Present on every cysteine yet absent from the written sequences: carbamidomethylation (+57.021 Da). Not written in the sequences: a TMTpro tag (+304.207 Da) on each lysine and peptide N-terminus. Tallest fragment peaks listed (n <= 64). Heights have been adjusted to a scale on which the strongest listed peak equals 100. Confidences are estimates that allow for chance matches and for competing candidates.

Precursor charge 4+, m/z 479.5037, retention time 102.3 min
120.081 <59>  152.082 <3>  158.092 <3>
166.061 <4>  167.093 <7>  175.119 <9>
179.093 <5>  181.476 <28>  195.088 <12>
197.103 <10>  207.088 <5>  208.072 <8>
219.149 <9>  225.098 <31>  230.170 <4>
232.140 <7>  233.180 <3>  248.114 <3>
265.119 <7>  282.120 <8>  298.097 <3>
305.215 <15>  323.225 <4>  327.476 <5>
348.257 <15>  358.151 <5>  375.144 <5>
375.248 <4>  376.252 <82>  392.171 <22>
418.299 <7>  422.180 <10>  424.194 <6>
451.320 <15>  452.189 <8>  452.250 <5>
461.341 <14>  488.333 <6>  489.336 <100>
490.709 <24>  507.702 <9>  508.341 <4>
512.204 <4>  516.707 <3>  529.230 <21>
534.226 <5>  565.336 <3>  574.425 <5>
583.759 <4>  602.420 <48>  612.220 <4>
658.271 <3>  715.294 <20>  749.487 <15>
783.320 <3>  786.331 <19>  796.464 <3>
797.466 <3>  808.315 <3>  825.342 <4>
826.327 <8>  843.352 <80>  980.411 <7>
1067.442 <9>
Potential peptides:
1) ALIFVSHGAGEHCGR (very strong)
Calculated mass: 1913.9855 Da | Share of listed intensity explained: 82% | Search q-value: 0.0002 | Protein: Monoglyceride lipase (Mgll, O35678) | Measured neutral mass: 1913.986 Da | Residues whose order the peaks leave open: none
Matched peaks:
m/z 175.119: y(1)
m/z 232.140: y(2)
m/z 392.171: y(3)
m/z 529.230: y(4)
m/z 265.119: y(4)++
m/z 658.271: y(5)
m/z 715.294: y(6)
m/z 358.151: y(6)++
m/z 786.331: y(7)
m/z 843.352: y(8)
m/z 422.180: y(8)++
m/z 980.411: y(9)
m/z 490.709: y(9)++
m/z 327.476: y(9)+++
m/z 1067.442: y(10)
m/z 534.226: y(10)++
m/z 583.759: y(11)++
m/z 376.252: b(1)
m/z 489.336: b(2)
m/z 602.420: b(3)
m/z 749.487: b(4)
m/z 565.336: b(8)++
m/z 158.092: y(1)-NH3
m/z 375.144: y(3)-NH3
m/z 512.204: y(4)-NH3
m/z 825.342: y(8)-H2O
m/z 826.327: y(8)-NH3
m/z 348.257: a(1)
m/z 461.341: a(2)
m/z 574.425: a(3)
m/z 167.093: int. HG-CO
m/z 195.088: int. HG
m/z 197.103: int. SH-CO
m/z 207.088: int. SH-H2O
m/z 225.098: int. SH
m/z 282.120: int. SHG
m/z 298.097: int. HC
m/z 120.081: immonium F
m/z 305.215: intact tag

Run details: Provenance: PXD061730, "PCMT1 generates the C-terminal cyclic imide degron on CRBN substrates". Species listed for the study: Homo sapiens and Mus musculus. Sample details: run type: fraction series; material: hippocampus; tmt channels: wild type and Crbn knockout mice (4 each); fraction: 4. The digesting enzyme was trypsin. Instrument = Orbitrap Eclipse; fragmentation = HCD.